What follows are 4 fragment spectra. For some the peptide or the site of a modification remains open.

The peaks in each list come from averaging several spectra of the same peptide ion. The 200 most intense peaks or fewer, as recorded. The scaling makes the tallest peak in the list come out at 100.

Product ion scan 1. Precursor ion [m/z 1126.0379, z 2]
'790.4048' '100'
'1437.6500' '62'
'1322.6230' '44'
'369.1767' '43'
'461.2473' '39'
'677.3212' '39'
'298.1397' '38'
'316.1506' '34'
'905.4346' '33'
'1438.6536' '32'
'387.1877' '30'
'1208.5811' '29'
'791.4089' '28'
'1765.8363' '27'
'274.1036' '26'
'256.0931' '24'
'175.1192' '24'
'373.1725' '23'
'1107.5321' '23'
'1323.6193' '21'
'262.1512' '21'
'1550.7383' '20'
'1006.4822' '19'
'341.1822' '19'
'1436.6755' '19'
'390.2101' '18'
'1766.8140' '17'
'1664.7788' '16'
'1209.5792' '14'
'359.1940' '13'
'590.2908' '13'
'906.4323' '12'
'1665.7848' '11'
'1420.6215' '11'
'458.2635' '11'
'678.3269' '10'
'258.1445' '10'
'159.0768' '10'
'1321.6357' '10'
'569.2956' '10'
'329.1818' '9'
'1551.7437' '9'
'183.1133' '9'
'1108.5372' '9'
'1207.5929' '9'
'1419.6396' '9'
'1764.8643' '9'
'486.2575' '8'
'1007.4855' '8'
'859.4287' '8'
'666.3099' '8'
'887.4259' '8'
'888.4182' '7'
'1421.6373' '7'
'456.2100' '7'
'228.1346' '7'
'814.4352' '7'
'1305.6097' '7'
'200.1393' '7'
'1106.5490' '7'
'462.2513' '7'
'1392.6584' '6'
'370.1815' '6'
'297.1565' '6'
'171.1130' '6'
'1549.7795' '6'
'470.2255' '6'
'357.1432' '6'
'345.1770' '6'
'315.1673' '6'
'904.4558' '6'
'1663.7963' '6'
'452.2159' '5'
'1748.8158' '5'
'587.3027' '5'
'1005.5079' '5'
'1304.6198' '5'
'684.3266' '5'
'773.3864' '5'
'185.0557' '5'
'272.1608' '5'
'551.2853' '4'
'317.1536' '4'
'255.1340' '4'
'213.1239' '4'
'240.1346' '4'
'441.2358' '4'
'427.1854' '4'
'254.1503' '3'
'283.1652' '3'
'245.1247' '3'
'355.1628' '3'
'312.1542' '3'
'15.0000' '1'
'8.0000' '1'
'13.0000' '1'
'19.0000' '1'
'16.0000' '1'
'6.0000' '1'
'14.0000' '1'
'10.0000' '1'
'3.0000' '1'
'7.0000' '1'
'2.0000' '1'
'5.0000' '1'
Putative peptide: LDSAVTNLN(+0.98)NTTTN(+0.98)LSEAQSR
ID confidence: 0.98
Other possibilities: n/a
Calculated mass: 2250.0612 Da
Protein match: Flagellin (fliC, P04949)
Explained peaks: 159.0768 int(SA), 171.1130 int(AV), 175.1192 y1, 200.1393 int(NL-28), 228.1346 int(NL), 240.1346 int(SAV-18), 245.1247 y2-17, 254.1503 int(AVT-18), 256.0931 int(DSA-18), 258.1445 int(SAV), 262.1512 y2, 272.1608 int(AVT), 274.1036 int(DSA), 297.1565 int(VTN-18), 298.1397 b3-18, 315.1673 int(VTN), 316.1506 b3, 317.1536 b3 iso1, 329.1818 int(TNL), 359.1940 a4, 369.1767 b4-18, 370.1815 b4-18 iso1, 373.1725 int(DSAV), 387.1877 b4, 390.2101 y3, 458.2635 a5, 461.2473 y4, 462.2513 y4 iso1, 486.2575 b5, 569.2956 b6-18, 587.3027 b6, 590.2908 y5, 677.3212 y6, 678.3269 y6 iso1, 684.3266 b7-17, 773.3864 y7-17, 790.4048 y7, 791.4089 y7 iso1, 814.4352 b8, 887.4259 y8-18, 888.4182 y8-18 iso1, 905.4346 y8, 906.4323 y8 iso1, 1006.4822 y9, 1007.4855 y9 iso1, 1107.5321 y10, 1108.5372 y10 iso1, 1208.5811 y11, 1209.5792 y11 iso1, 1304.6198 y12-18, 1305.6097 y12-18 iso1, 1322.6230 y12, 1323.6193 y12 iso1, 1419.6396 y13-18, 1420.6215 y13-17, 1421.6373 y13-17 iso1, 1437.6500 y13, 1438.6536 y13 iso1, 1550.7383 y14, 1551.7437 y14 iso1, 1664.7788 y15, 1665.7848 y15 iso1, 1765.8363 y16, 1766.8140 y16 iso1

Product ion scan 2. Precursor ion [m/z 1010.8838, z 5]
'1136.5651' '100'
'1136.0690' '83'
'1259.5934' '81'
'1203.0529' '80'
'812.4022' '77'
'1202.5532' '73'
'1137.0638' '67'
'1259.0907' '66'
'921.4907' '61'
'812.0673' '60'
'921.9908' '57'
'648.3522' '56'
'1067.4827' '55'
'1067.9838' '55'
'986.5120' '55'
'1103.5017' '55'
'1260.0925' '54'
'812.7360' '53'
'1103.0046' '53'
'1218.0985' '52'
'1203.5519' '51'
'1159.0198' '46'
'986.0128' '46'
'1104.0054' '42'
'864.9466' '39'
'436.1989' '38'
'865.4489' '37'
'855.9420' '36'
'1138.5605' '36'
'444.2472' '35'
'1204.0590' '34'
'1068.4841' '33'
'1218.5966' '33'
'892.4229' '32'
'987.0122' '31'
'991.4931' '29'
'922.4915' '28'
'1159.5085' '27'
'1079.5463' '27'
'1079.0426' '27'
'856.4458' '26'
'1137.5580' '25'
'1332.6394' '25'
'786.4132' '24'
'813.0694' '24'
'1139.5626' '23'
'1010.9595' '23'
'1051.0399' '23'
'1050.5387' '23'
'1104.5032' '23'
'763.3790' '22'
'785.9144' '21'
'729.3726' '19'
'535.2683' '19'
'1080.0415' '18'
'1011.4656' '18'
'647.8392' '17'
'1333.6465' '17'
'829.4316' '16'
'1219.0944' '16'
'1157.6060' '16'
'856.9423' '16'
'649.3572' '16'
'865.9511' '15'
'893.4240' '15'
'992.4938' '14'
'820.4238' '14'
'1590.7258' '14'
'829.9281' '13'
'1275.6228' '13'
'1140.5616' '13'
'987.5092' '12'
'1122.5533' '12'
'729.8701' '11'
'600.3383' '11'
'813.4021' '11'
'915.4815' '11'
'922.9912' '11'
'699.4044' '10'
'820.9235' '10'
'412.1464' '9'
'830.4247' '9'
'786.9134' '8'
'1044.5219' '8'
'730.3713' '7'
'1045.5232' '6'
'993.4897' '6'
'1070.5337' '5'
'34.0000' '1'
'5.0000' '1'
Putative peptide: KVTDGVVTDEIHYLSAIEEGN(+0.98)YVIAQANSNLDEEGHFVEDLVTC(+57.02)R
ID confidence: 0.99
Other possibilities: n/a
Calculated mass: 5049.3826 Da
Protein match: DNA-directed RNA polymerase subunit beta (rpoB, P0A8V2)
Explained peaks: 436.1989 y3, 444.2472 b4, 535.2683 y4, 600.3383 b6, 647.8392 b12(2+), 648.3522 y5, 649.3572 y5 iso1, 699.4044 b7, 729.3726 b13(2+), 729.8701 b13(2+) iso1, 730.3713 b13(2+) iso2, 763.3790 y6, 785.9144 b14(2+), 786.4132 b14(2+) iso1, 786.9134 b14(2+) iso2, 820.4238 b15-18(2+), 820.9235 b15-18(2+) iso1, 829.4316 b15(2+), 829.9281 b15(2+) iso1, 830.4247 b15(2+) iso2, 855.9420 b16-18(2+), 856.4458 b16-18(2+) iso1, 856.9423 b16-18(2+) iso2, 864.9466 b16(2+), 865.4489 b16(2+) iso1, 865.9511 b16(2+) iso2, 892.4229 y7, 893.4240 y7 iso1, 915.4815 b9, 921.4907 b17(2+), 921.9908 b17(2+) iso1, 922.4915 b17(2+) iso2, 922.9912 b17(2+) iso3, 986.0128 b18(2+), 986.5120 b18(2+) iso1, 987.0122 b18(2+) iso2, 987.5092 b18(2+) iso3, 991.4931 y8, 992.4938 y8 iso1, 993.4897 y8 iso2, 1044.5219 b10, 1045.5232 b10 iso1, 1050.5387 b19(2+), 1051.0399 b19(2+) iso1, 1067.4827 y18(2+), 1067.9838 y18(2+) iso1, 1068.4841 y18(2+) iso2, 1070.5337 b20-17(2+), 1079.0426 b20(2+), 1079.5463 b20(2+) iso1, 1080.0415 b20(2+) iso2, 1103.0046 y19(2+), 1103.5017 y19(2+) iso1, 1104.0054 y19(2+) iso2, 1104.5032 y19(2+) iso3, 1138.5605 y9, 1139.5626 y9 iso1, 1140.5616 y9 iso2, 1157.6060 b11, 1202.5532 y21(2+), 1203.0529 y21(2+) iso1, 1203.5519 y21(2+) iso2, 1204.0590 y21(2+) iso3, 1218.0985 b22(2+), 1218.5966 b22(2+) iso1, 1219.0944 b22(2+) iso2, 1259.0907 y22(2+), 1259.5934 y22(2+) iso1, 1260.0925 y22(2+) iso2, 1275.6228 y10, 1332.6394 y11, 1333.6465 y11 iso1, 1590.7258 y13

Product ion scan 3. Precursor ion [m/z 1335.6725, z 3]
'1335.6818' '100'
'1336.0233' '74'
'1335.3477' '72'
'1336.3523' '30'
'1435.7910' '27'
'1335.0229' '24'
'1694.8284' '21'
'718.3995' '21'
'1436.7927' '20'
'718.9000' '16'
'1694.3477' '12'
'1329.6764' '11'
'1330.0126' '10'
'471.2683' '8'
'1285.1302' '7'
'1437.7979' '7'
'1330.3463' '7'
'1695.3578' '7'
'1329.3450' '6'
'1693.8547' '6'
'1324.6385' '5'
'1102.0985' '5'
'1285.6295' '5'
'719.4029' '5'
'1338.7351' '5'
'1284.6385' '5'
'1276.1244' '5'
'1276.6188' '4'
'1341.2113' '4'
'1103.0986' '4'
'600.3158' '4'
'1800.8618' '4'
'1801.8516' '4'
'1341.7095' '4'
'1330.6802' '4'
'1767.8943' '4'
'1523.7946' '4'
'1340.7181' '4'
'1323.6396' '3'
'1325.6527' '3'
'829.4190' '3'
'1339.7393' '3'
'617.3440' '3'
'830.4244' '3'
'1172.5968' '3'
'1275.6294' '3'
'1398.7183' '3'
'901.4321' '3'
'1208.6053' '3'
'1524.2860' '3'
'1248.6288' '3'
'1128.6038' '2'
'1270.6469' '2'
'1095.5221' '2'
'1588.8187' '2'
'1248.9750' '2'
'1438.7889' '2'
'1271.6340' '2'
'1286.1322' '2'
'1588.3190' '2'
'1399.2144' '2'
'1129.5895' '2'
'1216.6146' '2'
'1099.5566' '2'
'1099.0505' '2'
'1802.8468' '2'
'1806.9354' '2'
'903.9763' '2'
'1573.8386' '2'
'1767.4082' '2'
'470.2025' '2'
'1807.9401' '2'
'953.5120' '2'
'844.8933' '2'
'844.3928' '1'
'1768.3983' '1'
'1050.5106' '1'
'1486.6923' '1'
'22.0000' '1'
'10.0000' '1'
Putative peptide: LFNN(+0.98)KPDEHLDYSN(+0.98)IPTVVFSHPPIGTVGLTEPQAR
ID confidence: 0.40
Other possibilities: LFN(+0.98)NKPDEHLDYSN(+0.98)IPTVVFSHPPIGTVGLTEPQAR (0.35); LFN(+0.98)N(+0.98)KPDEHLDYSNIPTVVFSHPPIGTVGLTEPQAR (0.15)
The doubt is over which residue is modified.
Protein match: Glutathione reductase (gor, P06715)
Explained peaks, taking the likeliest candidate: 471.2683 y4, 600.3158 y5, 718.3995 y14(2+), 718.9000 y14(2+) iso1, 719.4029 y14(2+) iso2, 903.9763 y17(2+), 953.5120 y18(2+), 1050.5106 b18(2+), 1102.0985 y21(2+), 1128.6038 y11, 1129.5895 y11 iso1, 1324.6385 b11, 1325.6527 b11 iso1, 1335.6818 precursor(3+), 1336.0233 precursor(3+) iso1, 1336.3523 precursor(3+) iso2, 1338.7351 y13, 1339.7393 y13 iso1, 1398.7183 y26(2+), 1399.2144 y26(2+) iso1, 1435.7910 y14, 1436.7927 y14 iso1, 1437.7979 y14 iso2, 1438.7889 y14 iso3, 1523.7946 y28(2+), 1524.2860 y28(2+) iso1, 1588.3190 y29(2+), 1588.8187 y29(2+) iso1, 1694.8284 b31-17(2+), 1695.3578 b31-17(2+) iso1, 1806.9354 y17, 1807.9401 y17 iso1

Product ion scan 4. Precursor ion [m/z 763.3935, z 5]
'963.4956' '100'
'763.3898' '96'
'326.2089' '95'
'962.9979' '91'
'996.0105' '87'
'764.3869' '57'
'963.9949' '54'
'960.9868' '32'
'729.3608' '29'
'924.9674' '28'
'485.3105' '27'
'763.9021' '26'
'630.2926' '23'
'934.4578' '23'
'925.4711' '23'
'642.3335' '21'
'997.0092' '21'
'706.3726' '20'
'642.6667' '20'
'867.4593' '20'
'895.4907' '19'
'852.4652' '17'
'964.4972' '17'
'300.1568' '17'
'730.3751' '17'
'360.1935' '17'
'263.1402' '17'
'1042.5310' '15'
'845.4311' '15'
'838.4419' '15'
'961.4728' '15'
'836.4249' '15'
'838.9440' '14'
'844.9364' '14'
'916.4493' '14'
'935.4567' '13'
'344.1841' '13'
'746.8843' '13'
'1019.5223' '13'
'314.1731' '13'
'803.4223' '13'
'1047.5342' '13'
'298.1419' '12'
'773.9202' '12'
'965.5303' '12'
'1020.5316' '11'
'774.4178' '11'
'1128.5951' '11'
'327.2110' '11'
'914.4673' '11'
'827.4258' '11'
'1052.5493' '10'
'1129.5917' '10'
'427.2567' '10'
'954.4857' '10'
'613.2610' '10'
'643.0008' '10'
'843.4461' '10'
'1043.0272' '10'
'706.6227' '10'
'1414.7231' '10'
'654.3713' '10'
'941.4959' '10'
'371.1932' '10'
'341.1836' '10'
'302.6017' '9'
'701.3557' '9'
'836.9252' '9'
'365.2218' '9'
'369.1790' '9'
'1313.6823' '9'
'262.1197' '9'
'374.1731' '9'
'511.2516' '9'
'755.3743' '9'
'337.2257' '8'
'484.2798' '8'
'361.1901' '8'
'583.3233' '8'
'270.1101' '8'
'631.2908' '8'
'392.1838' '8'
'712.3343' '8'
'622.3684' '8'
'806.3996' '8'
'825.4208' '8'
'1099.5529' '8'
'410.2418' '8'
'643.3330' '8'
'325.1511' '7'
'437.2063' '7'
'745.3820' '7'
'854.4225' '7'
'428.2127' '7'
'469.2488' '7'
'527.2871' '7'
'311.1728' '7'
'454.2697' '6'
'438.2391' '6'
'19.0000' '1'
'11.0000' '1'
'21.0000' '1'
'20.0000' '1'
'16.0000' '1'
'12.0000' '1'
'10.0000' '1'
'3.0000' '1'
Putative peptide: LAEIYSEAGLPN(+0.98)GVFNVLPGVGAETGQYLTEHPGIAK
ID confidence: 0.50
Other possibilities: LAEIYSEAGLPDGVFNVLPGVGAETGQYLTEHPGIAK (0.30); LAEIYSEAGLPNGVFN(+0.98)VLPGVGAETGQYLTEHPGIAK (0.10)
Explained peaks, taking the likeliest candidate: 270.1101 int(PN(+0.98)G), 311.1728 int(PGVG), 314.1731 b3, 344.1841 int(LTE), 361.1901 int(VFN), 369.1790 int(PN(+0.98)GV), 371.1932 int(EAGL), 427.2567 b4, 485.3105 y5, 511.2516 int(PGVGAE), 622.3684 y6, 630.2926 int(PN(+0.98)GVFN), 631.2908 int(PN(+0.98)GVFN) iso1, 642.3335 y19(3+), 642.6667 y19(3+) iso1, 643.0008 y19(3+) iso2, 643.3330 y19(3+) iso3, 763.3898 precursor(5+), 806.3996 b7, 827.4258 y16-18(2+), 836.4249 y16(2+), 836.9252 y16(2+) iso1, 852.4652 y8, 914.4673 y18(2+), 916.4493 b9-18, 934.4578 b9, 935.4567 b9 iso1, 954.4857 y19-17(2+), 962.9979 y19(2+), 963.4956 y19(2+) iso1, 963.9949 y19(2+) iso2, 964.4972 y19(2+) iso3, 965.5303 y9, 1019.5223 y20(2+), 1047.5342 b10, 1128.5951 y10, 1129.5917 y10 iso1, 1313.6823 y12, 1414.7231 y13

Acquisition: Species: Escherichia coli. How were the ions fragmented? By HCD.